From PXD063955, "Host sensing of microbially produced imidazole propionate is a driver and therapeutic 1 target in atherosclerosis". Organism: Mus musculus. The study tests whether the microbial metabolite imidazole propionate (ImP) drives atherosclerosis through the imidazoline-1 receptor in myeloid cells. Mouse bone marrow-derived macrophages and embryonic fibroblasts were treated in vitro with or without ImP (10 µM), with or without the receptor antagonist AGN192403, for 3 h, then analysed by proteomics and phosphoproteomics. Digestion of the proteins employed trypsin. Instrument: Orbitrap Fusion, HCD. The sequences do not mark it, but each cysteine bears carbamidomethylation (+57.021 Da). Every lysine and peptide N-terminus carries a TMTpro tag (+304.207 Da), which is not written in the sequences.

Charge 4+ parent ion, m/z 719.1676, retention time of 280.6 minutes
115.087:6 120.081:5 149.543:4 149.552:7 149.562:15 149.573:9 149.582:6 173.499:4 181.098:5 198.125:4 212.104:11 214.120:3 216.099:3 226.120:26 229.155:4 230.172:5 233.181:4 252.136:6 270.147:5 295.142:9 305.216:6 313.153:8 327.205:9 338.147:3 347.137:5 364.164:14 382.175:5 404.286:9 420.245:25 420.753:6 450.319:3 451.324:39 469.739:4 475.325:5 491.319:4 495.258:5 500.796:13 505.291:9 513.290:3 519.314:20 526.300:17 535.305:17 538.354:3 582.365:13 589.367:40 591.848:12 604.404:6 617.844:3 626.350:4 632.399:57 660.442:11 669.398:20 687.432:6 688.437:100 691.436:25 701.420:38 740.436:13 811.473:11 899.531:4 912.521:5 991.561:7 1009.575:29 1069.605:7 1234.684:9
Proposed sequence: VANVPNTSLLVNIPQPTAASMK
Probability correct: 0.99
Mods: only the fixed ones
Backbone bonds with an ion: 13 of 21
Order not fixed by the main ion series: P5-N6, T7-I13, P14-Q15
Peaks accounted for: {"198.125": "internal-PQ-CO", "212.104": "internal-PN", "214.120": "internal-NV", "216.099": "internal-NT", "226.120": "internal-PQ", "252.136": "internal-PTA-H2O", "270.147": "internal-PTA", "295.142": "internal-PNT-H2O", "305.216": "whole tag", "313.153": "internal-PNT", "327.205": "internal-LVN", "404.286": "b(1)", "451.324": "y(1)", "475.325": "b(2)", "495.258": "internal-PQPTA", "505.291": "y(7)++", "582.365": "y(2)", "589.367": "b(3)", "617.844": "y(9)++", "660.442": "a(4)", "669.398": "y(3)", "688.437": "b(4)", "740.436": "y(4)", "811.473": "y(5)", "899.531": "b(6)", "912.521": "y(6)", "991.561": "y(7)-H2O", "1009.575": "y(7)", "1069.605": "b(8)-H2O", "1234.684": "y(9)"}